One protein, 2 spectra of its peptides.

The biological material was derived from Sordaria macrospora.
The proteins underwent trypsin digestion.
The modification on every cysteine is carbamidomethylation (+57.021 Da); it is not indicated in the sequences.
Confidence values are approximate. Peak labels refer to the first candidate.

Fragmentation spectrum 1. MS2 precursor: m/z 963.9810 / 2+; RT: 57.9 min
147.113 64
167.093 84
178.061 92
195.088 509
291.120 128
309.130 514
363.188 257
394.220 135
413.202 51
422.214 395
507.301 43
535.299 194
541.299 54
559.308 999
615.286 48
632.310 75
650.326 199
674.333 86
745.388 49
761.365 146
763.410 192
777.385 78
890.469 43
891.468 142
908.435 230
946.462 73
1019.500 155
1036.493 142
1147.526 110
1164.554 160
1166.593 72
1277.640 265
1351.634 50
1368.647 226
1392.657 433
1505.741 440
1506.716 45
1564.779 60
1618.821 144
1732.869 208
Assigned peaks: 147.113 -> y1, 363.188 -> y3, 559.308 -> y5, 674.333 -> y6, 761.365 -> y7, 908.435 -> y8, 1036.493 -> y9, 1164.554 -> y10, 1277.640 -> y11, 1392.657 -> y12, 1505.741 -> y13, 1618.821 -> y14, 1732.869 -> y15, 195.088 -> b2, 309.130 -> b3, 422.214 -> b4, 535.299 -> b5, 650.326 -> b6, 763.410 -> b7, 891.468 -> b8, 1166.593 -> b10, 1368.647 -> b12, 1564.779 -> b14, 541.299 -> y5-H2O, 1147.526 -> y10-NH3, 291.120 -> b3-H2O, 632.310 -> b6-H2O, 1351.634 -> b12-NH3, 167.093 -> a2, 394.220 -> a4, 507.301 -> a5, 413.202 -> internal PVSE
Rank 1: GHNILDLQQFSDPVSEK
Assignment confidence: 99%

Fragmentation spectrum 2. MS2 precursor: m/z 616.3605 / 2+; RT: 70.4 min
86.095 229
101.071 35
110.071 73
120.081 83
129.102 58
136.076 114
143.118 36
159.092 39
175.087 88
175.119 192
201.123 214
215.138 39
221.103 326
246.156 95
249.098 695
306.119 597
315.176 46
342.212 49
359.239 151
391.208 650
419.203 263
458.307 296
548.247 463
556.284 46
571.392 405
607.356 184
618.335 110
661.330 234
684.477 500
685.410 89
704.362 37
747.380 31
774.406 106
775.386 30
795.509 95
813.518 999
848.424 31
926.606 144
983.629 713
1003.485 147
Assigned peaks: 175.119 -> y1, 246.156 -> y2, 359.239 -> y3, 458.307 -> y4, 571.392 -> y5, 684.477 -> y6, 813.518 -> y7, 926.606 -> y8, 983.629 -> y9, 249.098 -> b2, 306.119 -> b3, 419.203 -> b4, 548.247 -> b5, 661.330 -> b6, 774.406 -> b7, 342.212 -> y3-NH3, 795.509 -> y7-H2O, 221.103 -> a2, 391.208 -> a4, 607.356 -> precursor-H2O++, 86.095 -> imm(L/I), 101.071 -> imm(Q), 110.071 -> imm(H)
Rank 1: [Gln->pyro-Glu]-QHGIELIVLAR
Assignment confidence: 99%

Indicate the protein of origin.
ACT domain-containing protein (SMACR_08524, A0A8S8ZFD9).

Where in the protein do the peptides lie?
GHNILDLQQFSDPVSEK (32-48), QHGIELIVLAR (163-173).

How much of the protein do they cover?
Sequence coverage: 28/286 residues, 10%.